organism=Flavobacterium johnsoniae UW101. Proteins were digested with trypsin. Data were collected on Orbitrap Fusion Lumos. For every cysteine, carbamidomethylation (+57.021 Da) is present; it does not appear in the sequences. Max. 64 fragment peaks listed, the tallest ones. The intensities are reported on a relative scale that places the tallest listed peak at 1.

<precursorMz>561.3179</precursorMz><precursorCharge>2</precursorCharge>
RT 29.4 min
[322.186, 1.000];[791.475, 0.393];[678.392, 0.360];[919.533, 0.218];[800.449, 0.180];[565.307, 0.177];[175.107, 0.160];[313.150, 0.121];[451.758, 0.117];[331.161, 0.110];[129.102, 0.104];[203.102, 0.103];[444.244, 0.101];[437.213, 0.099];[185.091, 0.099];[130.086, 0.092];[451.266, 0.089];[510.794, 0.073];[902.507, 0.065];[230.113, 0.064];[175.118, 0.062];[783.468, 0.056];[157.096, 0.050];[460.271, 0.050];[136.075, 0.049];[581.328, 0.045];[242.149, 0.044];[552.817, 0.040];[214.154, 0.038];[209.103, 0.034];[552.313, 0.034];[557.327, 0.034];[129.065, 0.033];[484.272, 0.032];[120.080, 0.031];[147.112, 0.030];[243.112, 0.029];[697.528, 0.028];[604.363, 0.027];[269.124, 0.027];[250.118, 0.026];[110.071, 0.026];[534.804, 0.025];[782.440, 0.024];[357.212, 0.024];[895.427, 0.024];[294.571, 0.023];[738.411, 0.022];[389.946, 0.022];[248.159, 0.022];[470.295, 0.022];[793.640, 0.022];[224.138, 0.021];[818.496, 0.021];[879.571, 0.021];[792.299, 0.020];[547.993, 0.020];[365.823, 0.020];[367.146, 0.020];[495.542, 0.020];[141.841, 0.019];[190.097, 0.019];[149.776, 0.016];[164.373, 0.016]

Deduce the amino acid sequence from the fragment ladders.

In neutral form, the 2+ precursor at m/z 561.3179 has a mass of 1120.621 Da.

y series, C-terminal end first, starting from the mass of water plus a proton (19.018):
y1 175.118: +156.100 = R
y2 322.186: +147.068 = F
y3 437.213: +115.027 = D
y4 565.307: +128.094 = K
y5 678.392: +113.085 = L/I
y6 791.475: +113.083 = L/I
y7 919.533: +128.058 = Q
Beyond the last y ion, up to the whole peptide (MH+): 202.10 = a mass that would fit A + M, or T + T

b series | from N-terminus | start H+ (1.007):
b2 203.102: +202.095 = a mass that would fit A + M, or T + T
b3 331.161: +128.059 = Q
b4 444.244: +113.083 = L/I
b5 557.327: +113.083 = L/I
b7 800.449: +243.122 = a mass that would fit D + K, or R + S
Spacing between the final b ion and MH+ minus water: 303.17 = a mass that would fit F + R

These singly charged ions give only part of the sequence: [202.095]QLLKDFR. L is written for L/I.

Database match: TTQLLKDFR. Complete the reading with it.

202.095: TT, 202.095 by calculation
Its calculated mass is 1120.624 Da, and the precursor gives 1120.621.

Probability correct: 0.99
Peak annotations:
- 120.080: immonium F
- 175.107: a2
- 175.118: y1
- 185.091: b2-H2O
- 203.102: b2
- 214.154: int. QL-CO
- 230.113: int. TQ
- 242.149: int. QL
- 313.150: b3-H2O
- 322.186: y2
- 331.161: b3
- 357.212: int. LKD
- 437.213: y3
- 444.244: b4
- 451.266: y7-H2O++
- 451.758: y7-NH3++
- 460.271: y7++
- 470.295: int. LLKD
- 510.794: y8++
- 552.313: parent-H2O++
- 552.817: parent-H2O++ iso1
- 557.327: b5
- 565.307: y4
- 678.392: y5
- 782.440: b7-H2O
- 791.475: y6
- 800.449: b7
- 902.507: y7-NH3
- 919.533: y7